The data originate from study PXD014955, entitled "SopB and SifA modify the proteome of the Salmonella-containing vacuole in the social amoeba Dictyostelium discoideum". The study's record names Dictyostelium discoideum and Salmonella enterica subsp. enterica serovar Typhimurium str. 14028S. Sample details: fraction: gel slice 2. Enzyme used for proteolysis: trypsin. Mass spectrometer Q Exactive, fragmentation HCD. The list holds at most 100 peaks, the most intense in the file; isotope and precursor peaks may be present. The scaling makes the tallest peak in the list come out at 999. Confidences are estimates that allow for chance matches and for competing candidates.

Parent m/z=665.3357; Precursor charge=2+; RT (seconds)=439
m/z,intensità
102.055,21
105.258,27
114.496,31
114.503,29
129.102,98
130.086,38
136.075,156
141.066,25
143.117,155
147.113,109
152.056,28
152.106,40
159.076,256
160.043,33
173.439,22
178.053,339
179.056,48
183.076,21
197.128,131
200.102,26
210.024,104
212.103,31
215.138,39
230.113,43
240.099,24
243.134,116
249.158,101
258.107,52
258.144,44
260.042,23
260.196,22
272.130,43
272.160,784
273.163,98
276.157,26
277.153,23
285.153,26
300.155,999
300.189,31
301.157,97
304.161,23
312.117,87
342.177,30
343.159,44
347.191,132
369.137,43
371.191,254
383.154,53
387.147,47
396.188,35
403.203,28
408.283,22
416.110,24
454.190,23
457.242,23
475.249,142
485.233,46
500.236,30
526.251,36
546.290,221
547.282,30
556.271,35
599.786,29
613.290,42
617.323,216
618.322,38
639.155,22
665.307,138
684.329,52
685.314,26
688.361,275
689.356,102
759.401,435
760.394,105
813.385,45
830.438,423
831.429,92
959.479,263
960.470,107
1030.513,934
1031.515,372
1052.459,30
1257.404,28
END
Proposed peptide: LE[Carbamidomethyl]AEAAAAAQAEK [50%] / [Carbamidomethyl]-LEAEAAAAAQAEK [20%]
Positional isomers that this scan does not fully resolve.
Observed mass: 1328.657 Da
Fragment matches for the first candidate: 147.11 is y1+, 276.16 is y2+, 347.19 is y3+, 475.25 is y4+, 546.29 is y5+, 617.32 is y6+, 688.36 is y7+, 759.40 is y8+, 830.44 is y9+, 959.48 is y10+, 1030.51 is y11+, 300.16 is b2+, 371.19 is b3+, 500.24 is b4+, 129.10 is y1-H2O+, 130.09 is y1-NH3+, 258.14 is y2-H2O+, 457.24 is y4-H2O+, 599.79 is y12-H2O++, 272.16 is a2+, 200.10 is int AQ, 230.11 is int E[Carbamidomethyl]A-CO, 240.10 is int E[Carbamidomethyl]A-H2O, 258.11 is int E[Carbamidomethyl]A, 285.15 is int AAAA, 342.18 is int AAAQ, 343.16 is int AEAA, 102.06 is imm E, 273.16 is a2+ iso1, 301.16 is b2+ iso1, 618.32 is y6+ iso1, 1031.52 is y11+ iso1